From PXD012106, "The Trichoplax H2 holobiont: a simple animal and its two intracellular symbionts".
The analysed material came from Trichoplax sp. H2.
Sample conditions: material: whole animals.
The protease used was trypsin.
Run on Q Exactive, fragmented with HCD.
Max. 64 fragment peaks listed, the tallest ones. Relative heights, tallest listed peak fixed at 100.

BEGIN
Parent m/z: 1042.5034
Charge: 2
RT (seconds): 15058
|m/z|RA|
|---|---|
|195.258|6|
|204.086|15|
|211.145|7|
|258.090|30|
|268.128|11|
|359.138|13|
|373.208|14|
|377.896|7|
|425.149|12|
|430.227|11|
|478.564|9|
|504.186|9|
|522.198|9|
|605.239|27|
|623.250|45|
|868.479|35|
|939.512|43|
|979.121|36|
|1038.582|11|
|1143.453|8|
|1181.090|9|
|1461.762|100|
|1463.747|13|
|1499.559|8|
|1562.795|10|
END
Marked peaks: 373.208 y3 | 430.227 y4 | 868.479 y8 | 939.512 y9 | 1038.582 y10 | 1461.762 y13 | 1562.795 y14 | 359.138 b3 | 522.198 b4 | 623.250 b5 | 504.186 b4-H2O | 605.239 b5-H2O | 258.090 int(PC[Carbamidomethyl]) | 425.149 int(C[Carbamidomethyl]YT)
Best hit: TPC[Carbamidomethyl]YTPYYVAPEVLGPEK, 90%
Elemental formula: C97H142N20O29S
Monoisotopic mass: 2082.9972 Da
Explained intensity: 74%
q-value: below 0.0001
Observed mass: 2082.992 Da
Order not shown by the fragments: T1-C3, P6-Y8, P11-L14, P16-K18